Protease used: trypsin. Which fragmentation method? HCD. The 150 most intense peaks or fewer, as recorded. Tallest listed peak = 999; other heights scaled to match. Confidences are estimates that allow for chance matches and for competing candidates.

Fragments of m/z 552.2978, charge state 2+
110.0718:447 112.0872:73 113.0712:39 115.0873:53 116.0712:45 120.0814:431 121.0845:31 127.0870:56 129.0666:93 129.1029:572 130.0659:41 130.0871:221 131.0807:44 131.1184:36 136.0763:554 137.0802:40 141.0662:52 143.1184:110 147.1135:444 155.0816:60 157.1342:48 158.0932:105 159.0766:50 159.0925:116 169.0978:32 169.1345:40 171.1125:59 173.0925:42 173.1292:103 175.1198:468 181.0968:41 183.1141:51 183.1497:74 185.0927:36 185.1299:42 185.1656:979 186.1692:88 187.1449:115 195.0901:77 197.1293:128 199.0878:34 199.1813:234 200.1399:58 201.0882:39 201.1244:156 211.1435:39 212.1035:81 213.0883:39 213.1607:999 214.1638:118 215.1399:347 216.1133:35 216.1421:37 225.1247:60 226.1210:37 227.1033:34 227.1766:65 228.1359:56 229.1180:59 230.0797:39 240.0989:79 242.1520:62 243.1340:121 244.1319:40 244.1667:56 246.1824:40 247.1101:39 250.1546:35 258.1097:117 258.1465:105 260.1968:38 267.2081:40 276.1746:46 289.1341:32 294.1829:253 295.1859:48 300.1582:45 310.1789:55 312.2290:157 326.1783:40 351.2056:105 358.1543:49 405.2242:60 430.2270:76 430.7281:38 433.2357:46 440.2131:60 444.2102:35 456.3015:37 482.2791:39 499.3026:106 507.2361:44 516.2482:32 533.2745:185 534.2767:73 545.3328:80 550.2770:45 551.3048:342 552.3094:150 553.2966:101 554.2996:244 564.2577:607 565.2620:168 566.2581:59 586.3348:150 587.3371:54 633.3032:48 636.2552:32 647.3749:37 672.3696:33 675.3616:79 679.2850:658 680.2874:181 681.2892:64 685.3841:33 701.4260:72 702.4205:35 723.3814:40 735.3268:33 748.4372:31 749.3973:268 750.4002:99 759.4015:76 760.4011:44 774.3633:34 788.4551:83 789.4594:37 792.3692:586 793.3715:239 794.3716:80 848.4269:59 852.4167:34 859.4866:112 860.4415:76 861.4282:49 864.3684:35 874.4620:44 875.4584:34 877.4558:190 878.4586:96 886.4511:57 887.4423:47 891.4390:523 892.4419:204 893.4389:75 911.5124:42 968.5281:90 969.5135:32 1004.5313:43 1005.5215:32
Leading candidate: VLVIDGGGSMR
Match probability: 99%
Modifications: none | Precursor error: +0.5 ppm | Intensity explained: 37% | Backbone bonds with an ion: 7 of 10 | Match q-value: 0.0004
Fragment assignments:
175.1198	y1
507.2361	y5
564.2577	y6
679.2850	y7
792.3692	y8
891.4390	y9
1004.5313	y10
213.1607	b2
312.2290	b3
158.0932	y1-NH3
289.1341	y2-NH3
774.3633	y8-H2O
185.1656	a2
230.0797	DGG internal
112.0872	R-NH3 immonium
186.1692	a2 13C
214.1638	b2 13C
565.2620	y6 13C
680.2874	y7 13C
681.2892	y7 13C2
793.3715	y8 13C
794.3716	y8 13C2
892.4419	y9 13C
893.4389	y9 13C2